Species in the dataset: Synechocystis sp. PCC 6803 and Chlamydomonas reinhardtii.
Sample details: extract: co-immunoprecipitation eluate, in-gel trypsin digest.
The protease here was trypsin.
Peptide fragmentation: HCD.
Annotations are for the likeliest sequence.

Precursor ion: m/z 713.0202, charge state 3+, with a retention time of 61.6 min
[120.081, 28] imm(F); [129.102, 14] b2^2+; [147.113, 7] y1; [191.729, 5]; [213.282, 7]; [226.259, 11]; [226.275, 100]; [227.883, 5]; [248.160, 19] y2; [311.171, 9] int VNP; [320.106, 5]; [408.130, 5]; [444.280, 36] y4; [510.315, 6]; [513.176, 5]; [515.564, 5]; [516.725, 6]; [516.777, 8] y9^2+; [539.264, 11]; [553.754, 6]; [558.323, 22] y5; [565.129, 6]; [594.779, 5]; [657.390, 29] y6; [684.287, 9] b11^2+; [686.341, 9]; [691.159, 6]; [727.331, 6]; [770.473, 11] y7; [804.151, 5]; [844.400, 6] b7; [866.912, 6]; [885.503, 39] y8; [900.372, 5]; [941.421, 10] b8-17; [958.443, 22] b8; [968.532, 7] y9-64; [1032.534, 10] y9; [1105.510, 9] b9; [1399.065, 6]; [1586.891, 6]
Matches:
1. KKVEEDDNFM[Oxidation]DLVNPVTK | 99%
Modified residues: oxidation on M10 | Chemical formula: C92H149N23O33S | Error: -1.0 ppm | Bonds covered: 11 of 17 | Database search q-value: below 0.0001 | Source protein: glutamate--tRNA ligase (CHLRE_11g467547v5, A8JF35) | Protein positions: 678-695 | Taxon: Chlamydomonas reinhardtii | Measured neutral mass: 2136.039 Da | Order not shown by the fragments: V3-D7, P15-V16